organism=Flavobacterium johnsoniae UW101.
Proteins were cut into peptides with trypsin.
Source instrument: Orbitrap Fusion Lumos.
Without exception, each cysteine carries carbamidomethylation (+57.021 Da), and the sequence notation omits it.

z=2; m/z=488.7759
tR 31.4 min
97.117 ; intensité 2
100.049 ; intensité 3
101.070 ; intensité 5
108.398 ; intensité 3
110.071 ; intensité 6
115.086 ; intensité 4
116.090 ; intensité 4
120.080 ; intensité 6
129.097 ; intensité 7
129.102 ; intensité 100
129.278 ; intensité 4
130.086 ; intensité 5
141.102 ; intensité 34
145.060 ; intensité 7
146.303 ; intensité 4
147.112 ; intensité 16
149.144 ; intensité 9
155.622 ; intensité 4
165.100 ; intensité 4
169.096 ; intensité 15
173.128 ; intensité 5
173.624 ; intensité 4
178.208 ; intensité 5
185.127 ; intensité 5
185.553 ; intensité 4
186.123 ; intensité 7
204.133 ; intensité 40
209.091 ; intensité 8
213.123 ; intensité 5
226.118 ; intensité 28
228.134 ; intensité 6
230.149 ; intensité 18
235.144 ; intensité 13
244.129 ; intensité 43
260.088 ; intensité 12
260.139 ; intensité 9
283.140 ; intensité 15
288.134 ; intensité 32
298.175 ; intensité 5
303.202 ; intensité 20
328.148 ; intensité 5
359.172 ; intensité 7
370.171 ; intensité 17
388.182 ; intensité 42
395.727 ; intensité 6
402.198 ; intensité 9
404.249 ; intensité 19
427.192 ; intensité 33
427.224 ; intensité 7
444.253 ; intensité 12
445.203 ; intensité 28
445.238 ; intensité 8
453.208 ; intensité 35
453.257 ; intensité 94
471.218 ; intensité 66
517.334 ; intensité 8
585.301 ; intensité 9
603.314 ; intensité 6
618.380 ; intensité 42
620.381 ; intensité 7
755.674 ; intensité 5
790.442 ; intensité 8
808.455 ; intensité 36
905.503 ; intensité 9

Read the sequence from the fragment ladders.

The 2+ precursor ion, m/z 488.7759, has neutral mass 975.537 Da.

The y series goes from the C-terminus, and its starting value is water plus a proton (19.018):
y1 147.112: +128.094 = K
y2 204.133: +57.021 = G
y3 303.202: +99.069 = V
y4 404.249: +101.047 = T
y5 517.334: +113.085 = L/I
y6 618.380: +101.046 = T
y7 808.455: +190.075 = W(+3.99)
y8 905.503: +97.048 = P
Final y -> MH+: 71.04 = A

With a proton (1.007) as the starting point, the b ladder from the N-terminus reads:
b2 169.096: +168.089 = maybe A + P; order not shown
b3 359.172: +190.076 = W(+3.99)

The match is the peptide APW[Trp->Kynurenin]TLTVGK. Its calculated mass is 975.539 Da. The masses do not tell L from I, so that choice is not read from the ladders.

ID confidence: 90%
Annotation: 129.102: y1-18, 130.086: y1-17, 141.102: a2, 147.112: y1, 169.096: b2, 186.123: y2-18, 204.133: y2, 303.202: y3, 359.172: b3, 395.727: y7-18(2+), 404.249: y4, 444.253: y8-18(2+), 453.257: y8(2+), 517.334: y5, 603.314: PW[Trp->Kynurenin]TLT internal, 618.380: y6, 790.442: y7-18, 808.455: y7, 905.503: y8